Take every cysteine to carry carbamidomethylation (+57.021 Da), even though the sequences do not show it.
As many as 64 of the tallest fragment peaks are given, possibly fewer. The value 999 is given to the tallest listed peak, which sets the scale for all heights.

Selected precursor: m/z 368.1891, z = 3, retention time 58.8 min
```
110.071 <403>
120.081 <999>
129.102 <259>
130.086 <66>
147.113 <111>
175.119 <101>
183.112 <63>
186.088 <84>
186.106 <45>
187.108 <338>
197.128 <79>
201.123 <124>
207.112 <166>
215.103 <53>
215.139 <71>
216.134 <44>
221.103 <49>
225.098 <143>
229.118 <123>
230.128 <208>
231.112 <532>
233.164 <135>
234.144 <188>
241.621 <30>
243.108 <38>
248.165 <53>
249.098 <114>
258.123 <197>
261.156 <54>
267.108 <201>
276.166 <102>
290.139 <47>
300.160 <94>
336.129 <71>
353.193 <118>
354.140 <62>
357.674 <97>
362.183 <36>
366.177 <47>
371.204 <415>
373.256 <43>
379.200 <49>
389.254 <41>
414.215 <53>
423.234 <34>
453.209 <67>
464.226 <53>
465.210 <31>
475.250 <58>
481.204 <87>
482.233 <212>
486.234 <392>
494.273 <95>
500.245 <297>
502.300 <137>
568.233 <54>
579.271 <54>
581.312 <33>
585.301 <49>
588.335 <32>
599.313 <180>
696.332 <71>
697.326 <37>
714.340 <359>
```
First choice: QFLDVEHSK
Probability: 99%
Next best: none
Elemental formula: C49H75N13O16
Calculated mass: 1101.5455 Da
Explained intensity: 71%
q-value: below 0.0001
Protein's organism: Mus musculus
Precursor neutral mass: 1101.545 Da
Residues the ladder does not order: Q1-F2
Assigned peaks:
```
110.071 <403> imm. H
120.081 <999> imm. F
129.102 <259> y1-H2O
130.086 <66> y1-NH3
147.113 <111> y1
175.119 <101> ?
183.112 <63> ?
186.088 <84> ?
186.106 <45> y3++
187.108 <338> int(DV-CO)
197.128 <79> ?
201.123 <124> int(LD-CO)
207.112 <166> ?
215.103 <53> int(DV)
215.139 <71> ?
216.134 <44> y2-H2O
221.103 <49> ?
225.098 <143> int(HS)
229.118 <123> int(LD)
230.128 <208> ?
231.112 <532> ?
233.164 <135> ?
234.144 <188> y2
241.621 <30> y4-H2O++
243.108 <38> ?
248.165 <53> ?
249.098 <114> int(EH-H2O)
258.123 <197> b2-H2O
261.156 <54> ?
267.108 <201> int(EH)
276.166 <102> ?
290.139 <47> ?
300.160 <94> y5++
336.129 <71> int(EHS-H2O)
353.193 <118> y3-H2O
354.140 <62> int(EHS)
357.674 <97> y6++
362.183 <36> parent-H2O+++
366.177 <47> int(VEH)
371.204 <415> y3
373.256 <43> ?
379.200 <49> ?
389.254 <41> ?
414.215 <53> y7++
423.234 <34> ?
453.209 <67> int(VEHS)
464.226 <53> ?
465.210 <31> ?
475.250 <58> ?
481.204 <87> int(DVEH)
482.233 <212> y4-H2O
486.234 <392> b4-H2O
494.273 <95> ?
500.245 <297> y4
502.300 <137> ?
568.233 <54> ?
579.271 <54> ?
581.312 <33> ?
585.301 <49> b5-H2O
588.335 <32> ?
599.313 <180> y5
696.332 <71> y6-H2O
697.326 <37> ?
714.340 <359> y6
```

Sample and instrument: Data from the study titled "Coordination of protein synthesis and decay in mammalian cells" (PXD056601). This one is from Mus musculus. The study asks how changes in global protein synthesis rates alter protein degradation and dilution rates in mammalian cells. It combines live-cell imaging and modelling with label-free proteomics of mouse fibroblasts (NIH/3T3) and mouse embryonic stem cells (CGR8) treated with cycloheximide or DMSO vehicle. Digested with trypsin. Setup: Orbitrap Exploris 480, HCD.